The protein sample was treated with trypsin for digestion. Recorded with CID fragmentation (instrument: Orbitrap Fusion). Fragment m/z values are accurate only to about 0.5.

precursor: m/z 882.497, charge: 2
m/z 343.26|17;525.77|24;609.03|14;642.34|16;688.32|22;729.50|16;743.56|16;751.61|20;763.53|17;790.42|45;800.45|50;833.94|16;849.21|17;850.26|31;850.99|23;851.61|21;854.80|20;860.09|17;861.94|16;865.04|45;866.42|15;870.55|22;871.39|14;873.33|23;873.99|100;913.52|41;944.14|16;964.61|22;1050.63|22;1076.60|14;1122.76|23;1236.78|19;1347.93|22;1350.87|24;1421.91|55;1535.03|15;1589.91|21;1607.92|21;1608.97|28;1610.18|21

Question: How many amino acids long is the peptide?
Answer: 14 amino acid residues.

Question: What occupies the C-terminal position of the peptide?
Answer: The residue is arginine (R).

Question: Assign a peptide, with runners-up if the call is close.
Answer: [TMT6plex]-LANNSAIYSAILER - 0.99

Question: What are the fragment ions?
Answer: b1 343.26, b4 642.34, y6 688.32, b5 729.50, b6 800.45, y7 851.61, prec-H2O(2+) 873.99, b7 913.52, y8 964.61, b8 1076.60, y10 1122.76, y11 1236.78, b11 1347.93, y12 1350.87, y13 1421.91, b13 1589.91

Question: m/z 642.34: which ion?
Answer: Ion: b4. m/z: 642.34. Corresponds to the first 4 residues (LANN), charge 1+.

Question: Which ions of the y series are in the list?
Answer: y6, y7, y8, y10, y11, y12 and y13.